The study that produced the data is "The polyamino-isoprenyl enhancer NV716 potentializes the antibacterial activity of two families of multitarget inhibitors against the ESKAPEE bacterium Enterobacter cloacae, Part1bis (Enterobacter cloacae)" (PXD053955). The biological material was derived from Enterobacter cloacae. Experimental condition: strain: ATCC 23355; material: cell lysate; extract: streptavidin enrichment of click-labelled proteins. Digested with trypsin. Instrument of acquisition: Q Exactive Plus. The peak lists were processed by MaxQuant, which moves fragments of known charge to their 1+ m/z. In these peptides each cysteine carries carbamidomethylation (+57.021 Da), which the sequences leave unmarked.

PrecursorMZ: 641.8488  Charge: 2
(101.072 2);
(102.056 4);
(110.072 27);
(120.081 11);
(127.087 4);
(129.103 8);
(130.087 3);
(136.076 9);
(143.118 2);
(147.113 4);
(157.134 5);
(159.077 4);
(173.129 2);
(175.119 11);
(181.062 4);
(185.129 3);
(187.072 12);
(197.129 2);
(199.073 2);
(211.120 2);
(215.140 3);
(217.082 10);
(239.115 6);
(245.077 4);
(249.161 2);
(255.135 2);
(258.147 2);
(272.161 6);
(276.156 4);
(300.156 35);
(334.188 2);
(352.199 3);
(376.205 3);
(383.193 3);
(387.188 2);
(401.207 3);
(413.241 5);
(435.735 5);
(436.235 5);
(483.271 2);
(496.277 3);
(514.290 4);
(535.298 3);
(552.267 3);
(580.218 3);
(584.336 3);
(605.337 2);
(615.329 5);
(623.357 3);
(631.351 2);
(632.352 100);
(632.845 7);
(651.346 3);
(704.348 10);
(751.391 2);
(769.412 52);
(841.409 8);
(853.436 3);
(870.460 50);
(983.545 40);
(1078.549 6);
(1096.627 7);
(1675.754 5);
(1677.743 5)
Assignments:
- y1 +R, 175.119
- y3 +FN, 436.235
- y4 +V, 535.298
- y5 +P, 632.352
- y6 +H, 769.412
- y7 +T, 870.460
- y7²⁺, 435.735
- y8 +L, 983.545
- y9 +I, 1096.627
- y10²⁺ +A, 584.336
- b2 +DA, 187.072
- b3 +I, 300.156
- b4 +L, 413.241
- b5 +T, 514.290
- b6 +H, 651.346
- y5-NH3, 615.329
- y7-NH3, 853.436
- y8-H2O²⁺, 483.271
- b5-H2O, 496.277
- a2, 159.077
- a3, 272.161
- a6, 623.357
- precursor-H2O²⁺, 632.845
- internal AI-CO, 157.134
- internal AI, 185.129
- internal PV, 197.129
- internal TH-CO, 211.120
- internal LT, 215.140
- internal TH, 239.115
- internal HPV, 334.188
- internal LTH, 352.199
- immonium H, 110.072
- immonium F, 120.081
Call: DAILTHPVFNR (confidence 0.99)
Chemical formula: C58H91N17O16; Calculated mass: 1281.6830 Da; Matched intensity: 78%; Backbone bonds with an ion: 9 of 10; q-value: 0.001; Protein match: Glycine dehydrogenase (decarboxylating) (gcvP, A0A2T4XXP2); Order taken from the database: F9-N10